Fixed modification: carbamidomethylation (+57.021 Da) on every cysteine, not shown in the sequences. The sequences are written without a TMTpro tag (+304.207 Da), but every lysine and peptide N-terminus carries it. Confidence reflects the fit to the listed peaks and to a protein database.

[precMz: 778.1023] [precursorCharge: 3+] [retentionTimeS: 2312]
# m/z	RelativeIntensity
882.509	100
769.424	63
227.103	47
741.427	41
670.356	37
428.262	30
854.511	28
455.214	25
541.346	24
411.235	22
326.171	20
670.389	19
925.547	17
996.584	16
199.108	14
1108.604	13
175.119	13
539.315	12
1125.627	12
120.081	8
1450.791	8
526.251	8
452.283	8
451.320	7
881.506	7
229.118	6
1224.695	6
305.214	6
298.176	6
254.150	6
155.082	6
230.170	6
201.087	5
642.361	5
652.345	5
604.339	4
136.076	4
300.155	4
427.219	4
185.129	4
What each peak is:
mz,ion
175.12,y1
428.26,y4
541.35,y5
670.39,y6
741.43,y7
854.51,y8
925.55,y9
996.58,y10
1125.63,y11
1224.70,y12
1450.79,y14
452.28,b1
539.32,b2
670.36,b3
769.42,b4
882.51,b5
1108.60,b7
411.24,y4-NH3
604.34,y12-NH3 2+
652.35,b3-H2O
642.36,a3
155.08,int. PG
185.13,int. AL
199.11,int. PE-CO
201.09,int. EA
227.10,int. PE
229.12,int. EV
254.15,int. PGV
300.16,int. VEA
326.17,int. PEV
455.21,int. PEVE
526.25,int. PEVEA
120.08,imm F
305.21,tag ion
Putative peptide: FSMVLPEVEAALAEIPGVR
Chance of being right: 0.99
Mods: only the fixed ones
Chemical formula: C100[13C]7H175N23[15N]2O30S
Monoisotopic mass: 2331.2833 Da
Error: +0.8 ppm
Bond coverage: 15 of 18
Species: Mus musculus
Order taken from the database: P6-E7, P16-V18

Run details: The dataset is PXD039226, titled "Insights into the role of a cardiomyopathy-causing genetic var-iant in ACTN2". In terms of species, the sample is from Mus musculus. Experimental condition: strain: C57BL/6J; material: embryonic heart ventricle; time: embryonic day 15.5; multiplexed genotypes: wild type and homozygous Actn2 p.Met228Thr (6 each). The proteins underwent trypsin digestion. Instrument | Q Exactive HF.